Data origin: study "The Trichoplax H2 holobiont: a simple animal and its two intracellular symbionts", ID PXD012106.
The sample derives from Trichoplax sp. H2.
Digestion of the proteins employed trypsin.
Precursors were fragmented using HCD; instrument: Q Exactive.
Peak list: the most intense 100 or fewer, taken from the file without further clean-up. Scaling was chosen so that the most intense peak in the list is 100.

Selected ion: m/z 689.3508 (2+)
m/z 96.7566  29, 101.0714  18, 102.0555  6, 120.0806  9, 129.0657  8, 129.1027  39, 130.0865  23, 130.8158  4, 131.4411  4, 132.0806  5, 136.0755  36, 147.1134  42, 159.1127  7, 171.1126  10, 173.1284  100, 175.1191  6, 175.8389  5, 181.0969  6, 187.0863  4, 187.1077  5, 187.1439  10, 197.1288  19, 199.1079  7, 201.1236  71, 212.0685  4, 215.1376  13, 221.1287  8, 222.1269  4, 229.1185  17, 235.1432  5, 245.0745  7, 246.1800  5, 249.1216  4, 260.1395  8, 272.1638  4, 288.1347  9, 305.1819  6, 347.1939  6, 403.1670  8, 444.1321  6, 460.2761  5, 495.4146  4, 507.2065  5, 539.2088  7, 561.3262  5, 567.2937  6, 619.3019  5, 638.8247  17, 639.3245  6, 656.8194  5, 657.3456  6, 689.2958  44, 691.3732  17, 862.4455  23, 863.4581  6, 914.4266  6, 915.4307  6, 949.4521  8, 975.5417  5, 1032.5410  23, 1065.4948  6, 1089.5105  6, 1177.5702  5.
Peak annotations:
ion	m/z
immonium E	102.0555
y1-H2O	129.1027
y1-NH3	130.0865
y1	147.1134
a2	171.1126
b2-H2O	181.0969
b2	199.1079
y3	347.1939
b4	403.1670
y4	460.2761
y5	561.3262
y12^2	638.8247
y12^2 isotope	639.3245
y8	862.4455
y9	975.5417
y10	1032.5410
Ranking:
1) TPM[Oxidation]GITAETLAEK 0.99
Theoretical neutral mass: 1376.6857 Da
Mass error: +1.0 ppm
Bond coverage: 9 of 12
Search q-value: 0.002
Protein match: 3-ketoacyl-CoA thiolase, mitochondrial (TRIADDRAFT_19473, B3RLS6)
Position in protein: 159-171
Precursor neutral mass: 1376.687 Da